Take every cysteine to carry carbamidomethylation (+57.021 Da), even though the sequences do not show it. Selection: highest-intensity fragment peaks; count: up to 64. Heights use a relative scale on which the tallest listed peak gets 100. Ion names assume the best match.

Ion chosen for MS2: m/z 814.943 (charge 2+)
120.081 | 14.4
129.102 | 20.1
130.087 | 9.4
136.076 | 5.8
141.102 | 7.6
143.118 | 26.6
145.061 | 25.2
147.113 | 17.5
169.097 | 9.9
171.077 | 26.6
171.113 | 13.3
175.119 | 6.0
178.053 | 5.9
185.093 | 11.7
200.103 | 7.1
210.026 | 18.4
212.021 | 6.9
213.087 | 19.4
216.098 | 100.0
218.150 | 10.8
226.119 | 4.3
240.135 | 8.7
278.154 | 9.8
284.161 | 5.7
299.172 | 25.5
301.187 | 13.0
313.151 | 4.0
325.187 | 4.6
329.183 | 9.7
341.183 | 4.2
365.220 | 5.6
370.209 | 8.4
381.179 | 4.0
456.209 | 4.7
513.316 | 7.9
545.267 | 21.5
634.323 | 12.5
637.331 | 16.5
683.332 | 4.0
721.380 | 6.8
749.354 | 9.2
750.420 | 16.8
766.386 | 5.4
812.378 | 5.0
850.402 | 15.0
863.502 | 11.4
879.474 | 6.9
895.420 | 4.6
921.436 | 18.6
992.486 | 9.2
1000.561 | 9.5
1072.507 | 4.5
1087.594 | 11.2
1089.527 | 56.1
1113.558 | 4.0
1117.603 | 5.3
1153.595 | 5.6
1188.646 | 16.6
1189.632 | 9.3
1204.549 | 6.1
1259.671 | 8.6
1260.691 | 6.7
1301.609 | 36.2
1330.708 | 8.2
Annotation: y1 +K 147.113 | y2 +A 218.150 | y3 +F 365.220 | y6 +GTN 637.331 | y7 +L 750.420 | y8 +L 863.502 | y9 +H 1000.561 | y10 +S 1087.594 | y11 +T 1188.646 | y12 +A 1259.671 | y13 +A 1330.708 | b2 +GI 171.113 | b3 +Q 299.172 | b4 +A 370.209 | b8 766.386 | b9 +L 879.474 | y1-H2O 129.102 | y1-NH3 130.087 | y14-NH3²⁺ 721.380 | b8-NH3 749.354 | a2 143.118 | imm F 120.081
Rank 1: GIQAATSHLLGTNFAK (0.99)
Chemical formula: C72H117N21O22 | Theoretical neutral mass: 1627.8682 Da | Cleavages seen: 12 of 15 | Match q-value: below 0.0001 | Order not shown by the fragments: G1-I2, G11-N13
Likely also present: SGALPDPAATDNLEMK, 2+, precursor 815.40. Ions: b2 145.061 | b3 216.098 | y2 278.154 | b4 329.183 | y5 634.323 | y7 850.402 | y8 921.436 | y10 1089.527 | y11 1204.549 | y12 1301.609

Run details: Derived from Toxoplasma gondii RH. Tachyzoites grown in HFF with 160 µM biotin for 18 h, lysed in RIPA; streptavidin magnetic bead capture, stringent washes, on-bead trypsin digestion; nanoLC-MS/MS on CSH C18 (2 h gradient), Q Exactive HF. Sample conditions: strain: RH; material: tachyzoites (purified from human foreskin fibroblasts); treatment: biotin 160 µM; time: 18 h; medium: D10 medium on human foreskin fibroblasts; extract: streptavidin pull-down of biotinylated proteins, on-bead trypsin digest. The digestion used trypsin.